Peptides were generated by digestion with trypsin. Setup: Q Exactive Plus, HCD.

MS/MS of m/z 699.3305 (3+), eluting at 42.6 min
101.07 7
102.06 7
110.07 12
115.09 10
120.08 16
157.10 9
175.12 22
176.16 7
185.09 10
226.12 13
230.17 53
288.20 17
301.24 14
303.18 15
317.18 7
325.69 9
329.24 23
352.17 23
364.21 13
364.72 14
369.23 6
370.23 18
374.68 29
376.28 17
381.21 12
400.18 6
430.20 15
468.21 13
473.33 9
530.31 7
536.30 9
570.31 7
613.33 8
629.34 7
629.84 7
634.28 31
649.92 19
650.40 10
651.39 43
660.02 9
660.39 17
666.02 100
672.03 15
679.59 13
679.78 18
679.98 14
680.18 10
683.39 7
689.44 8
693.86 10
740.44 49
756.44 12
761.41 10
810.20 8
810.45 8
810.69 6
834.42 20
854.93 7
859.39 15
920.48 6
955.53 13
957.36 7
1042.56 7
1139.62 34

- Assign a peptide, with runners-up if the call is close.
  (+229.16)-AS(+79.97)PS(+79.97)PQPSSQPLQINR
Confidence: almost certain
Runners-up: none

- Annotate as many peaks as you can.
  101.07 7 Imm-Q
102.06 7 none
110.07 12 none
115.09 10 none
120.08 16 none
157.10 9 none
175.12 22 y(1)
176.16 7 none
185.09 10 none
226.12 13 none
230.17 53 whole tag
288.20 17 none
301.24 14 none
303.18 15 none
317.18 7 none
325.69 9 none
329.24 23 none
352.17 23 none
364.21 13 none
364.72 14 none
369.23 6 none
370.23 18 b(2)-H3PO4
374.68 29 none
376.28 17 none
381.21 12 none
400.18 6 internal-QPSS
430.20 15 none
468.21 13 b(2)
473.33 9 none
530.31 7 y(4)
536.30 9 none
570.31 7 y(10) 2+
613.33 8 none
629.34 7 none
629.84 7 none
634.28 31 b(4)-H3PO4
649.92 19 none
650.40 10 none
651.39 43 none
660.02 9 none
660.39 17 none
666.02 100 none
672.03 15 none
679.59 13 none
679.78 18 none
679.98 14 none
680.18 10 none
683.39 7 none
689.44 8 none
693.86 10 none
740.44 49 y(6)
756.44 12 none
761.41 10 none
810.20 8 none
810.45 8 none
810.69 6 none
834.42 20 none
854.93 7 none
859.39 15 b(6)-H3PO4
920.48 6 none
955.53 13 y(8)
957.36 7 b(6)
1042.56 7 y(9)
1139.62 34 y(10)

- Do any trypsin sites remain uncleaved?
  No missed cleavages.

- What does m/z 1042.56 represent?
  Ion: y(9). m/z: 1042.56. Corresponds to the last 9 residues (SSQPLQINR), charge 1+.